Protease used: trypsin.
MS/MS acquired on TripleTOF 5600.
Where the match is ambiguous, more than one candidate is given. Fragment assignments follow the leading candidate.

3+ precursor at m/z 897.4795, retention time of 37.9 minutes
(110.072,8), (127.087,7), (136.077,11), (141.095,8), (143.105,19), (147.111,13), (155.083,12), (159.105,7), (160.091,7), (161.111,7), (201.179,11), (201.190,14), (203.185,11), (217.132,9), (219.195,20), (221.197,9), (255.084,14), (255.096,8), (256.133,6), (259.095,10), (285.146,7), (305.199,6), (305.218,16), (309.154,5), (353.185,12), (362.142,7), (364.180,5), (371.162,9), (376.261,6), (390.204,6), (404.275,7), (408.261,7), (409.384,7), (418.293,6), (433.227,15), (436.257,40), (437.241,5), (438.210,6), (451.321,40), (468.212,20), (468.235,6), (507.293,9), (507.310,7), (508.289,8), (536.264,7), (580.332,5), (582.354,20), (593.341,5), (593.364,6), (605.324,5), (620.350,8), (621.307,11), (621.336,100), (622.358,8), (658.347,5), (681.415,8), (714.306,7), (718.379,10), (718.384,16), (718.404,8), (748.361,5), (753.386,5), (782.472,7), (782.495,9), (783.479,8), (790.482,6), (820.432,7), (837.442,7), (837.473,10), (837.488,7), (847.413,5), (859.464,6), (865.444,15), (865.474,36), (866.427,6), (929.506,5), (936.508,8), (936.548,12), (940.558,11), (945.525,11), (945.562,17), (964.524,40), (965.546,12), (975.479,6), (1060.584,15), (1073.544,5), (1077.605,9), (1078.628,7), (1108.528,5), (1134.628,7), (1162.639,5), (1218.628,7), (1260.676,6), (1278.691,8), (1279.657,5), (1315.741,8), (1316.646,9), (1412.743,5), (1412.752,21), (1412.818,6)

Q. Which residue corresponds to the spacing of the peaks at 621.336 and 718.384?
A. The match is proline (P): gap 97.048, residue mass 97.053.

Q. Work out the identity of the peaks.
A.
451.32: y1
582.35: y2
681.42: y3
782.47: y4
945.53: y5
1060.58: y6
1218.63: y8
658.35: y9^2
1412.74: y10
436.26: b1
507.29: b2
621.34: b3
718.38: b4
865.44: b5
964.52: b6
1077.61: b7
1134.63: b8
1278.69: b10
1260.68: b10-H2O
408.26: a1
593.34: a3
309.15: int GPPG
468.21: int PPGTN[Deamidated]
136.08: imm(Y)

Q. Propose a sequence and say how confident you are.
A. [iTRAQ8plex]-MANPFVIGSGPPGTN[Deamidated]YTVMK[iTRAQ8plex]
ID confidence: 95%
Other possibilities: none in contention

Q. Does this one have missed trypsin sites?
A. Missed cleavages: none.

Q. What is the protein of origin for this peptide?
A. dihydropyrimidine dehydrogenase (NADP(+)) (Ahy_A05g022739, A0A445D1B7), residues 62 to 81; number of other genes with the same peptide: 1.

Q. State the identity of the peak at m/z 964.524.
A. What appears at m/z 964.524 is b6, namely the first 6 residues (MANPFV), charge 1+.